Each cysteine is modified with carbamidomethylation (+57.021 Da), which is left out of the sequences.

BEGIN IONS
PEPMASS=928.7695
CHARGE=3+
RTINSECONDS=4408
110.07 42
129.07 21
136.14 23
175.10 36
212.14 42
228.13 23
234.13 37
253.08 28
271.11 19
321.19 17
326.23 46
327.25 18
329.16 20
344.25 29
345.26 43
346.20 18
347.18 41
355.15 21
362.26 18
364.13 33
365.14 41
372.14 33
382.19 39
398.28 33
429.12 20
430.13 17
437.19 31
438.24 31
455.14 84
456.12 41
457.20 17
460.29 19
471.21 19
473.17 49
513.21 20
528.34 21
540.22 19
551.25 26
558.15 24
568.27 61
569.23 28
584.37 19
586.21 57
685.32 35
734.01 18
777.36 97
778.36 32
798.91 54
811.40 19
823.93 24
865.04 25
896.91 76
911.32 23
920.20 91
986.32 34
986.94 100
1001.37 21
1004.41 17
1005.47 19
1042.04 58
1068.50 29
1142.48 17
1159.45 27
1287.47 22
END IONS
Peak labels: [(175.10, "y(1) +R"), (777.36, "y(6)"), (1001.37, "y(8) +SH"), (1159.45, "y(10) +GT"), (823.93, "y(15)^2+"), (986.94, "y(18)^2+ +PLD"), (734.01, "y(20)^3+ +VQ"), (212.14, "b(2) +[Delta:H(2)C(2)]-QG"), (372.14, "b(3) +C"), (473.17, "b(4) +T"), (586.21, "b(5) +I"), (685.32, "b(6) +V"), (1004.41, "b(19)^2+"), (271.11, "y(2)-NH3"), (1142.48, "y(10)-NH3"), (355.15, "b(3)-NH3"), (455.14, "b(4)-H2O"), (568.27, "b(5)-H2O"), (1005.47, "b(9)-H2O"), (1287.47, "y(12) or y(23)^2+"), (110.07, "H immonium"), (778.36, "y(6) isotope")]
What it could be:
  [Delta:H(2)C(2)]-QGCTIVQPLDMEVGAGTSHPMTCLR (strong)
Mods: an acetaldehyde adduct on the N-terminus
Precursor mass error: +0.1 ppm
Share of listed intensity explained: 40%
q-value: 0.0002
Order not shown by the fragments: Q1-G2, P8-D10, M11-A15, G16-T17, S18-H19, P20-L24

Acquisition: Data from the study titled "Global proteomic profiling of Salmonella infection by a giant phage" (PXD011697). Taxon: Salmonella phage SPN3US. Experimental condition: material: cells; medium: M9CA medium with glucose. Protease used: trypsin. The instrument used was Orbitrap Fusion Lumos. Low-resolution MS/MS; allow 0.5 m/z on fragment masses.